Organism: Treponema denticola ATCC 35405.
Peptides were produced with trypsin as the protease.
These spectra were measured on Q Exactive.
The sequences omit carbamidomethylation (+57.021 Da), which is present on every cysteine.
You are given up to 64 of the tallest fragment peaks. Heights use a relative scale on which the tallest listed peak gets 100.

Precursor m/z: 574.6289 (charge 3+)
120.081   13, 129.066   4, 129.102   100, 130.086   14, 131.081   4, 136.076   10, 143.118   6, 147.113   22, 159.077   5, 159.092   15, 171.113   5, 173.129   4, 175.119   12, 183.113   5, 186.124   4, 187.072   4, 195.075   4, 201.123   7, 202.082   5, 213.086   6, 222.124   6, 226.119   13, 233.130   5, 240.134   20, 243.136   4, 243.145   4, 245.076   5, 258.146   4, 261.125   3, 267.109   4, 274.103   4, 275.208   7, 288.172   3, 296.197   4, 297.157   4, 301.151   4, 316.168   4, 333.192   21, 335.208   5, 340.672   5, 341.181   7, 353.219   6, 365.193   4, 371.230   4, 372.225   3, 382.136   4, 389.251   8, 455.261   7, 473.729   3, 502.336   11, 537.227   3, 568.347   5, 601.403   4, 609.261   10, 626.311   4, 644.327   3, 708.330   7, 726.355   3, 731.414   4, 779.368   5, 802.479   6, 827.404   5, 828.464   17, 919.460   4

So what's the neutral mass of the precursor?
The calculation (m/z − 1.00728) × 3 returns 1720.865 Da.

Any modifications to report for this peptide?
Yes, specifically oxidation on M8.

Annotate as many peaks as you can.
147.113 [y1], 275.208 [y2], 389.251 [y3], 502.336 [y4], 601.403 [y5], 802.479 [y7], 258.146 [b2], 371.230 [b3], 644.327 [b6], 129.102 [y1-H2O], 130.086 [y1-NH3], 372.225 [y3-NH3], 240.134 [b2-H2O], 353.219 [b3-H2O], 626.311 [b6-H2O], 274.103 [int. SAD], 301.151 [int. SNV]

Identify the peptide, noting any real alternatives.
EKLSADEM[Oxidation]SNVLNKK (very high)

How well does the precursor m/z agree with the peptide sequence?
That is an error of -1.0 ppm, since the calculated m/z is 574.6295.

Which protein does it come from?
Acetate kinase (ackA, Q73P66), residues 257 to 271.